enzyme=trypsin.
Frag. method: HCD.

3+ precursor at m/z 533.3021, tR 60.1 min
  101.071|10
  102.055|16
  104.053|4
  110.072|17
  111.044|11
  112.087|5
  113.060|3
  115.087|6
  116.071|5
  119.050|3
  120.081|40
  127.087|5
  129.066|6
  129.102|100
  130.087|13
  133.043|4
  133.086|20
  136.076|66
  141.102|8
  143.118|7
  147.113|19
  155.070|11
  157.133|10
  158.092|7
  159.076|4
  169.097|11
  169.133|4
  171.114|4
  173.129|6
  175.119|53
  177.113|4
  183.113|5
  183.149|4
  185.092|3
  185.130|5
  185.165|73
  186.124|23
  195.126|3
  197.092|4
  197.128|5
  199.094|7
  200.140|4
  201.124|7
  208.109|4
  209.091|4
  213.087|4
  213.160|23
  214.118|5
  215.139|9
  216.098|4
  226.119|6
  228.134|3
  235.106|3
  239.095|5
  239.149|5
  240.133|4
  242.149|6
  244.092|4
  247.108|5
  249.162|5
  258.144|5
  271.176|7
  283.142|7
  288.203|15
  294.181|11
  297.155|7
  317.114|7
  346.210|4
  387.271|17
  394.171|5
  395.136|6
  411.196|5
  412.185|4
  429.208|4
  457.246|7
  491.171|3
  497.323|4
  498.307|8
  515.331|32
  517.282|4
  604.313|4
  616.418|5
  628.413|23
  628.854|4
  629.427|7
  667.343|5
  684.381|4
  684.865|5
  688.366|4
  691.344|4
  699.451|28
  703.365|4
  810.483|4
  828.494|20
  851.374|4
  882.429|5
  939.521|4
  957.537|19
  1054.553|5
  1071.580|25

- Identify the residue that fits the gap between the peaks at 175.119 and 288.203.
  Gap 113.084: leucine or isoleucine (L/I), residue mass 113.084.

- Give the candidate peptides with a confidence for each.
  VLEGKNEEALQVLR
Posterior probability: 99%
Alternatives: nothing close

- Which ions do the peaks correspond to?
  y1: 175.119
y2: 288.203
y3: 387.271
y4: 515.331
y5: 628.413
y6: 699.451
y7: 828.494
y8: 957.537
y9: 1071.580
y11 2+: 628.854
b2: 213.160
y1-NH3: 158.092
y2-NH3: 271.176
y4-H2O: 497.323
y4-NH3: 498.307
y7-H2O: 810.483
y8-H2O: 939.521
y9-NH3: 1054.553
y12-NH3 2+: 684.865
a2: 185.165
internal EGKN: 429.208
imm. Q: 101.071
imm. E: 102.055
imm. R-NH3: 112.087

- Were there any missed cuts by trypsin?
  n = 1; after K5.

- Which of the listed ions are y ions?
  y1, y2, y3, y4, y5, y6, y7, y8, y9 and y11.